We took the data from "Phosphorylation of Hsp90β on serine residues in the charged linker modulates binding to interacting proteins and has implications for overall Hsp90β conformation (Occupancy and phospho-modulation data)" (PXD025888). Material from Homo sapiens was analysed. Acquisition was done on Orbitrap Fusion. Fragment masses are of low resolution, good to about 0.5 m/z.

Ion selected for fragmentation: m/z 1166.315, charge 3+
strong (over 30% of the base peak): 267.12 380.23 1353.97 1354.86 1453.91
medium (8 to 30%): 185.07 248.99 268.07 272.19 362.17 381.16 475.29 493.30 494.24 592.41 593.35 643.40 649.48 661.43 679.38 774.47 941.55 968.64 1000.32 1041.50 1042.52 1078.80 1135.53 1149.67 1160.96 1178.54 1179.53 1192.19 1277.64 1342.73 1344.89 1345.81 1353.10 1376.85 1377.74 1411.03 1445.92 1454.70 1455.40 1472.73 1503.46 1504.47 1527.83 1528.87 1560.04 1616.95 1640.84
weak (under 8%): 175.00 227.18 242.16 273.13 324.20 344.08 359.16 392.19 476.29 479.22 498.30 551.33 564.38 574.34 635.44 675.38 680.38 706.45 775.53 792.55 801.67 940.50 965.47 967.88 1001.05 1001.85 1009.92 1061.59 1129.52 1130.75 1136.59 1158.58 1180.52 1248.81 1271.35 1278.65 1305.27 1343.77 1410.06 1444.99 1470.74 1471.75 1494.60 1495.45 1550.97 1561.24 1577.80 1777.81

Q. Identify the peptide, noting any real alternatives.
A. EHLLVSIPLLINHLQAESIVVHTYAAHALER(+10), 99%

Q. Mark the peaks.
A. y1 at 185.07 | b2 at 267.12 | b3-18 at 362.17 | b3 at 380.23 | b3 13C at 381.16 | b4-18 at 475.29 | b4 at 493.30 | b4 13C at 494.24 | y4 at 498.30 | a5 at 564.38 | b5-18 at 574.34 | b5 at 592.41 | b5 13C at 593.35 | y5 at 635.44 | b6-18 at 661.43 | b6 at 679.38 | y6 at 706.45 | b7-18 at 774.47 | b7-18 13C at 775.53 | b7 at 792.55 | y8 at 940.50 | y9 at 1041.50 | y9 13C at 1042.52 | y20^2 at 1135.53 | y10 at 1178.54 | y10 13C at 1179.53 | y11 at 1277.64 | y11 13C at 1278.65 | b12 at 1342.73 | b12 13C at 1343.77 | y24^2 at 1353.10 | y12 at 1376.85 | y12 13C at 1377.74 | y25^2 at 1410.06 | y13-18 at 1471.75 | y13-17 at 1472.73

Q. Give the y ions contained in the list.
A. y1, y4, y5, y6, y8, y9, y10, y11, y12, y20, y24 and y25.

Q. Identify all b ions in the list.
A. b2, b3, b4, b5, b6, b7 and b12.

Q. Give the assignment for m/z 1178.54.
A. The annotation at m/z 1178.54 is y10, which stands for the last 10 residues (HTYAAHALER), charge 1+.